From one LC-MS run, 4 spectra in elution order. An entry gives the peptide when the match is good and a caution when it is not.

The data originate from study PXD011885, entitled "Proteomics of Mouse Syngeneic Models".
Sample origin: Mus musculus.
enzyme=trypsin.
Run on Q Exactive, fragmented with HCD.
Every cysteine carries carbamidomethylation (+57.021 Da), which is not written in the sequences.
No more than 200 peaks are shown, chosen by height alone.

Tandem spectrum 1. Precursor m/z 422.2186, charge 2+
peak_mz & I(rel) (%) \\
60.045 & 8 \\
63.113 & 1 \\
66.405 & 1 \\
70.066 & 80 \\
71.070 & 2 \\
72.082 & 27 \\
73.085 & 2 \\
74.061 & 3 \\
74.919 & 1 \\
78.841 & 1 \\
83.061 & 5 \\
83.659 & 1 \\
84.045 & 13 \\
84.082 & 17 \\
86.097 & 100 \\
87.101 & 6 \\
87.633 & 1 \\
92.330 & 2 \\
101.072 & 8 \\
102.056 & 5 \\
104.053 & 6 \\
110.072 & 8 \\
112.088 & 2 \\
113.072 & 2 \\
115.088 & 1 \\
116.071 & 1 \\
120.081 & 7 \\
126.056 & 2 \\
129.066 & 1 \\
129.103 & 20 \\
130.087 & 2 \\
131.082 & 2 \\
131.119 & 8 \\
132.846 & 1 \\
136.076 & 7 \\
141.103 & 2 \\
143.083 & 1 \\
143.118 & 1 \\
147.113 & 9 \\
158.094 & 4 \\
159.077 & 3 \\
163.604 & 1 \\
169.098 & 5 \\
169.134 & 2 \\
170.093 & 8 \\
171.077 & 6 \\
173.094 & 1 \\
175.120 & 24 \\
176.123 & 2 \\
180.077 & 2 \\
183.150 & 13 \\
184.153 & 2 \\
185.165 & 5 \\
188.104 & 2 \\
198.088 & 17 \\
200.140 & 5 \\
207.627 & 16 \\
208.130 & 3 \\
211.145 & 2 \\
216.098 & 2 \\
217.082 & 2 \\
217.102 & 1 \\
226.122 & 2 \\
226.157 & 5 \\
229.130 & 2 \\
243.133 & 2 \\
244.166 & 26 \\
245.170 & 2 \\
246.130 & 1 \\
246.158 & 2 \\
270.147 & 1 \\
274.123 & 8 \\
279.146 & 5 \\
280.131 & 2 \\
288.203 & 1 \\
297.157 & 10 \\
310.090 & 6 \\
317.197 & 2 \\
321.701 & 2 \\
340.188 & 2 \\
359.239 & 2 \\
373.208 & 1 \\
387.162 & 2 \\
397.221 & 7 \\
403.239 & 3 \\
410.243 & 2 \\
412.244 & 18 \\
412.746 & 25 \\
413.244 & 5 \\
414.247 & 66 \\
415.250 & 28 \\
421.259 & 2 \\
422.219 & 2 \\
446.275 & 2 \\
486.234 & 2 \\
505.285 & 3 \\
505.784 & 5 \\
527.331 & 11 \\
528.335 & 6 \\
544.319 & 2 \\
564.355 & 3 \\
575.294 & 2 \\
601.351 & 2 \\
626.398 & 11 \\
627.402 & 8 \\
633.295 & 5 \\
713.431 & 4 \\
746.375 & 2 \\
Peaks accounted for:
mz,ion
147.113,y1
244.166,y2
373.208,y3
633.295,y5
746.375,y6
211.145,b2
340.188,b3
129.103,y1-H2O
130.087,y1-NH3
226.157,y2-H2O
486.234,y4-H2O
183.150,a2
422.219,prec^2
70.066,imm. P
84.045,imm. E-H2O
84.082,imm. K-NH3
86.097,imm. L/I
102.056,imm. E
104.053,imm. M
71.070,imm. P+i
87.101,imm. L/I+i
184.153,a2+i
245.170,y2+i
Suggested sequence: PLEMEPK (prob. 0.99)
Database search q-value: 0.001
Protein: Prickle-like protein 1 (Prickle1, Q3U5C7)
Neutral mass: 842.423 Da
Residues whose order the peaks leave open: none

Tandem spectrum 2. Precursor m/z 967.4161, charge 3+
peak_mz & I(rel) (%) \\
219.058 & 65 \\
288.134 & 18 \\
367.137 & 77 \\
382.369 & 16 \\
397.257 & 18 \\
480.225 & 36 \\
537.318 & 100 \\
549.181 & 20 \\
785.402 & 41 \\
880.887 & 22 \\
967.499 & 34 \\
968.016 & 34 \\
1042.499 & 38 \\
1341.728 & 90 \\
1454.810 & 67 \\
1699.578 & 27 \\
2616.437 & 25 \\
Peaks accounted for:
mz,ion
397.257,y3
785.402,y7
1042.499,y9
880.887,y16^2
288.134,b3-H2O
Suggested sequence: ASFSEDGSLMDGGMDLNMEQGMAEHLK (prob. 0.60)
Neutral mass: 2899.226 Da

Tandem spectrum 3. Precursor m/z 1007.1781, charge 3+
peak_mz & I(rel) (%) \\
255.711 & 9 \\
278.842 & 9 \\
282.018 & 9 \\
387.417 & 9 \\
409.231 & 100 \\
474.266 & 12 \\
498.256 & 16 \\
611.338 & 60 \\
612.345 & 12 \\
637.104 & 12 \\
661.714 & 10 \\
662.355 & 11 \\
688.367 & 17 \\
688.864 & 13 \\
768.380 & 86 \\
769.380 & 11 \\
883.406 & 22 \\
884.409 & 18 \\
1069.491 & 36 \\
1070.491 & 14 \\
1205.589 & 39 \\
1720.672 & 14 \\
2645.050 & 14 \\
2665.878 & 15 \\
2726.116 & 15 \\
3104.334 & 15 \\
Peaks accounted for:
mz,ion
409.231,y3
768.380,y6
883.406,y7
1069.491,y8
498.256,b5
611.338,b6
612.345,b6+i
769.380,y6+i
884.409,y7+i
1070.491,y8+i
Suggested sequence: LPDTALPTLQNGTAVMDLVWDPFDPHR (prob. 0.60)
Neutral mass: 3018.512 Da

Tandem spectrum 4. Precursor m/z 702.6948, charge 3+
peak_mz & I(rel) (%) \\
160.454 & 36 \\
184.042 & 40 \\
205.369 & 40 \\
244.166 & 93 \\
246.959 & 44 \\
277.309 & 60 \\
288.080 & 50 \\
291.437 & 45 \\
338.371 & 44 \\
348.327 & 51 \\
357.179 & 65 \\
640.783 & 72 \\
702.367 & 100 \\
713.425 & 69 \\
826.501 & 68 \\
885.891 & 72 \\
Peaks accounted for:
mz,ion
244.166,y2
713.425,y6
826.501,y7
357.179,internal IEN
Suggested sequence: ILDMGFADTMNAIIENLPK (prob. 0.60)
Neutral mass: 2105.063 Da